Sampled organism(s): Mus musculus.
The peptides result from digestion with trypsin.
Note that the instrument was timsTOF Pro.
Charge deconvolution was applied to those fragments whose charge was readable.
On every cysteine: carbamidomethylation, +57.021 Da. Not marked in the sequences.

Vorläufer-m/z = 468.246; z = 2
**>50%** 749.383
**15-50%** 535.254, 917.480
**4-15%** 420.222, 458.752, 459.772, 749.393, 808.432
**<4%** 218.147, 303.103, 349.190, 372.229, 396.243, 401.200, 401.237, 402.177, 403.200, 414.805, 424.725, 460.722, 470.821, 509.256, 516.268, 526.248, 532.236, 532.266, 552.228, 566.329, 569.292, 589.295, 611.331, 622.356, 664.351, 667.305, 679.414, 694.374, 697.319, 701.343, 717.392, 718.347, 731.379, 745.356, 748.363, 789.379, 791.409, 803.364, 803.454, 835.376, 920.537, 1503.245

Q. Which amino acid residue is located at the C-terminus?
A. That is lysine (K).

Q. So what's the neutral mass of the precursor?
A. 934.477 Da, which is the difference m/z − 1.00728 multiplied by 2.

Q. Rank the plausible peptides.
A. {"SVK(+86.04)DAMAK": "90%"}

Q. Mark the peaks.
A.
218.147	y2
349.190	y3
420.222	y4
535.254	y5
749.383	y6
424.725	y7(2+)
401.237	b3
516.268	b4
718.347	b6
789.379	b7
403.200	y4-NH3
731.379	y6-H2O
569.292	b5-H2O
401.200	K(+86.04)DA internal

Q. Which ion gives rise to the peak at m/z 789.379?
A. m/z 789.379 is b7: the first 7 residues (SVKDAMA), charge 1+.

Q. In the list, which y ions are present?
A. y2, y3, y4, y5, y6 and y7.

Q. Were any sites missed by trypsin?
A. No.

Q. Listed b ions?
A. b3, b4, b6 and b7.